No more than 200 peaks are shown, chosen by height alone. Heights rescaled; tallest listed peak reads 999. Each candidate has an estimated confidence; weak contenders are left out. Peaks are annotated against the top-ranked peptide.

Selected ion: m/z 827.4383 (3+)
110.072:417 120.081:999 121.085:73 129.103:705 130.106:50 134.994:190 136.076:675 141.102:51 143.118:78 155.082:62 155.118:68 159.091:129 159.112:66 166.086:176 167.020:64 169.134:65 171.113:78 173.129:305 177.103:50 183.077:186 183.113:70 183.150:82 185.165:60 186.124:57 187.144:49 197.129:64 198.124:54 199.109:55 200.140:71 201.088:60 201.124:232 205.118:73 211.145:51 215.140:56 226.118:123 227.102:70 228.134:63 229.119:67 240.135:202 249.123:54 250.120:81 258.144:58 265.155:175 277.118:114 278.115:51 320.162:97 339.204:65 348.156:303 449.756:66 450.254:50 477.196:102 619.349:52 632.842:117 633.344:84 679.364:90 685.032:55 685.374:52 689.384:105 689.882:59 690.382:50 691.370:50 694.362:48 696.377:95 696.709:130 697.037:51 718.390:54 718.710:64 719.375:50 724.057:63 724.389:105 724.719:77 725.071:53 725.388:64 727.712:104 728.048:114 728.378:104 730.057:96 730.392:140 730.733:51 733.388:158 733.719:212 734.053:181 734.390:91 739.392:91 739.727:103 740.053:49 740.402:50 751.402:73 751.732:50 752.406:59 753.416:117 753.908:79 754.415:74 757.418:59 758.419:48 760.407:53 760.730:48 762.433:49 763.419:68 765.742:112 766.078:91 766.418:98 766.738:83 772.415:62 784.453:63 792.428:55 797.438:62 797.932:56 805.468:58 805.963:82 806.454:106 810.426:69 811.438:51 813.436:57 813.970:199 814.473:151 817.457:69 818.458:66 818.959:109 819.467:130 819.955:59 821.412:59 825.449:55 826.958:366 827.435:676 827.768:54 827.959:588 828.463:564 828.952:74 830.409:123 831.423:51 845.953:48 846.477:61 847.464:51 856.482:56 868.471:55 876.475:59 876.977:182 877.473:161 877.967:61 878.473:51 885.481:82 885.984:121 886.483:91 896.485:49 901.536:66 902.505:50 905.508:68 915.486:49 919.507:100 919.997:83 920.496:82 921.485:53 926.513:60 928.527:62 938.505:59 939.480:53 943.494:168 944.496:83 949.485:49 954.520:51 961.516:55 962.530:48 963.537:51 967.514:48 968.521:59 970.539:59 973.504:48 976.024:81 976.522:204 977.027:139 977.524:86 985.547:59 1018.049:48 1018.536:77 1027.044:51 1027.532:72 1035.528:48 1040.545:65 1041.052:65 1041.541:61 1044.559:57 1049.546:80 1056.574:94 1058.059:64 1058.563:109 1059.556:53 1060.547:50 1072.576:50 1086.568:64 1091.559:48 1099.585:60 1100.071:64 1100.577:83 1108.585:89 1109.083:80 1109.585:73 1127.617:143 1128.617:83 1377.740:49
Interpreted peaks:
166.086: y1 +F
265.155: y2 +V
938.505: y16^2
201.088: b2 +(ac)-SA
348.156: b3 +F
477.196: b4 +E
830.409: b7 +KPQ
943.494: b8 +I
1056.574: b9 +I
1127.617: b10 +A
632.842: b11^2 +H
1377.740: b12 +I
689.384: b12^2
753.416: b13^2 +Q
817.457: b14^2 +K
919.507: b16^2 +GF
976.522: b17^2 +N
1058.059: b18^2 +Y
1108.585: b19^2 +T
760.407: y13-H2O^2
1058.563: y18-NH3^2
183.077: b2-H2O
967.514: b17-H2O^2
1049.546: b18-NH3^2
1099.585: b19-H2O^2
1100.071: b19-NH3^2
320.162: a3
173.129: int TV-CO
183.113: int TV-H2O
186.124: int KG
198.124: int PQ-CO
201.124: int TV
226.118: int PQ
240.135: int EK-H2O
249.123: int FE-CO
250.120: int NY-CO
258.144: int EK
277.118: int FE
278.115: int NY
339.204: int PQI
110.072: H immonium
120.081: F immonium
136.076: Y immonium
121.085: F immonium+i
633.344: b11^2+i
689.882: b12^2+i
690.382: b12^2+2i
944.496: b8+i
977.027: b17^2+i
977.524: b17^2+2i
1100.577: b19-NH3^2+i
1109.083: b19^2+i
1109.585: b19^2+2i
1128.617: b10+i
Possible sequences: {"(ac)-SAFEKPQIIAHIQKGFNYTVF": 0.99}
Chemical formula: C118H174N28O31 | Theoretical neutral mass: 2479.2900 Da | Precursor error: +1.2 ppm | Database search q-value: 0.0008 | Taxon: Homo sapiens

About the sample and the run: The study covers Escherichia coli and Homo sapiens. Sample conditions: strain: A549; material: cells. Digestion protocol: none (no protease). Instrument = Orbitrap Exploris 480; fragmentation = HCD.